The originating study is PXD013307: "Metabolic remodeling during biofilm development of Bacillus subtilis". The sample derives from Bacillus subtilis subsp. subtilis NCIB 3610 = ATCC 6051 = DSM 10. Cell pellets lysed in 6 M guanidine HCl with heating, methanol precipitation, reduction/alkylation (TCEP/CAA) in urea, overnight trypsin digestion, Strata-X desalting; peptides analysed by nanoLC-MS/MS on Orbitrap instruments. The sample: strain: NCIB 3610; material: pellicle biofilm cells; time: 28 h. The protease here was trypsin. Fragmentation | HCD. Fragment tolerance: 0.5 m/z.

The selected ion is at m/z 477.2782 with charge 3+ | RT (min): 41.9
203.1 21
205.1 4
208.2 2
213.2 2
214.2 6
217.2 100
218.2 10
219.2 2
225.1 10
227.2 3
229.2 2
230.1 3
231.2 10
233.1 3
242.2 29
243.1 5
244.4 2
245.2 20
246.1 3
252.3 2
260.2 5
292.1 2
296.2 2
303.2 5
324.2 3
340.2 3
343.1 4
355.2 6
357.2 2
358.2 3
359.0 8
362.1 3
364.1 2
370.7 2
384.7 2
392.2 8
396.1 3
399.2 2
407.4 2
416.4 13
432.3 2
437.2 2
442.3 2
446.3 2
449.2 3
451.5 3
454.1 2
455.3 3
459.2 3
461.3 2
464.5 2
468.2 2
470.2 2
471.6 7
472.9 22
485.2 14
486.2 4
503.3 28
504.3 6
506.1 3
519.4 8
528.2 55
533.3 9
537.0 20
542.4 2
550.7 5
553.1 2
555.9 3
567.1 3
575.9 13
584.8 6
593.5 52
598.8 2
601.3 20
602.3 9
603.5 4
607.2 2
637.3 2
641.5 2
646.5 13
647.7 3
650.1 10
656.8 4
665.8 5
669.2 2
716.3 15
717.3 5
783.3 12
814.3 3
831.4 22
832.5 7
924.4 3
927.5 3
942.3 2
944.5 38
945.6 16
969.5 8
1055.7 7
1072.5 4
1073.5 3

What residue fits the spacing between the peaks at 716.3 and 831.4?
They sit 115.1 apart, and that matches aspartate (D) (residue mass 115.0).

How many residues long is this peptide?
It contains 12 residues.

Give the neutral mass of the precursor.
From (m/z − 1.00728) × 3 we get 1428.813 Da.

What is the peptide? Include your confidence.
1. MILQLDNVSLKR (confident)

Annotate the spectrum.
303.2 (y2 +KR), 503.3 (y4 +SL), 716.3 (y6 +NV), 831.4 (y7 +D), 944.5 (y8 +L), 472.9 (y8^2+), 1072.5 (y9 +Q), 537.0 (y9^2+), 593.5 (y10^2+ +L), 650.1 (y11^2+ +I), 245.2 (b2 +MI), 358.2 (b3 +L), 927.5 (b8), 485.2 (y4-H2O), 217.2 (a2), 416.4 (y7^2+ or y3), 528.2 (y9-H2O^2+ or y9-NH3^2+), 504.3 (y4 isotope), 717.3 (y6 isotope), 832.5 (y7 isotope), 945.6 (y8 isotope), 1073.5 (y9 isotope)

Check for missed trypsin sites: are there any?
1: after K11.

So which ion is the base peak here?
The peak at m/z 217.2 comes from a2, that is, the first 2 residues (MI), charge 1+, minus CO.